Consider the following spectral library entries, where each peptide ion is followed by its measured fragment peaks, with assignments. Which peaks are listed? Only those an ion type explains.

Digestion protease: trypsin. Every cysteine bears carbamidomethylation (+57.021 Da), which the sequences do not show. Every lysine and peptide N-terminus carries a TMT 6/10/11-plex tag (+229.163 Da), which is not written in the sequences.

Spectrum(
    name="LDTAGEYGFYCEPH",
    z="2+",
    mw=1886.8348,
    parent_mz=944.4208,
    mz_array=[110.073,120.081,136.073,253.131,542.192,687.381,816.433,979.485,1036.521,1183.579,1329.536],
    intensity_array=[100.0,26.1,47.2,38.0,31.7,28.2,22.9,29.9,27.8,31.0,27.1],
    label=["imm H","imm F","imm Y","y2","y4","b5","b6","b7","b8","b9","y11"]
)
Conf.: 0.99

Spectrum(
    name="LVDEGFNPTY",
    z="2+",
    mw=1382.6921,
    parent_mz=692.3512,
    mz_array=[120.080,136.075,171.112,181.096,199.107,283.128,380.181,476.213,686.391,743.410,862.486,890.475,1004.525],
    intensity_array=[100.0,7.7,12.3,14.1,20.0,7.4,13.5,7.4,11.5,60.2,5.4,39.4,53.7],
    label=["imm F","imm Y","internal-PT-CO","internal-PT-H2O","internal-PT","y2","y3","y4-H2O","b4","b5","a6","b6","b7"]
)
Conf.: 0.98